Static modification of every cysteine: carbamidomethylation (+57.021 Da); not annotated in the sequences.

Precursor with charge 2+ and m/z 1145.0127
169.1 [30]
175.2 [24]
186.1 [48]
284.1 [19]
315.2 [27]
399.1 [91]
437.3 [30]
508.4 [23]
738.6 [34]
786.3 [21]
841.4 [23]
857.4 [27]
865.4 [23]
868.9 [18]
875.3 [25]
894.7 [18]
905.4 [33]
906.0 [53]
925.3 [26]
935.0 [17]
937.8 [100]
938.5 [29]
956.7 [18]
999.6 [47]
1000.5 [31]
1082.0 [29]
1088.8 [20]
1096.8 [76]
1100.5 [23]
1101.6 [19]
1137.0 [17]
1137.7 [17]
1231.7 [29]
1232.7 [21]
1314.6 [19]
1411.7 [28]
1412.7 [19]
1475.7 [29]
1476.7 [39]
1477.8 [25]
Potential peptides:
  GQETPGEDPM[+15.9949]MTGTYAVAYVR: 85%
  GQETPGEDPMM[+15.9949]TGTYAVAYVR: 10%
The fragments leave the site open.
Mods: oxidation on M10 | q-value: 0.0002 | Measured neutral mass: 2288.011 Da
Peak assignments (first sequence): b2-17 169.1; y1 175.2; b2 186.1; b3 315.2; b4-17 399.1; y3 437.3; y4 508.4; y13(2+) 738.6; a8 786.3; y7 841.4; y17(2+) 937.8; y9 999.6; y9+i 1000.5; y10 1100.5; y10+i 1101.6; y11 1231.7; y11+i 1232.7; y13 1475.7

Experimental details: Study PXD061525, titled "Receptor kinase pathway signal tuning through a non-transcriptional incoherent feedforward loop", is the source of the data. The sample was obtained from Arabidopsis thaliana. Sample conditions: treatment: mock; material: seedlings; time: 2 h treatment; extract: anti-GFP immunoprecipitate, MAKR5 gel band 60-100 kDa. The sample was digested using trypsin. Analysis was carried out on Orbitrap Fusion. The fragment scans are low resolution (about ±0.5 m/z).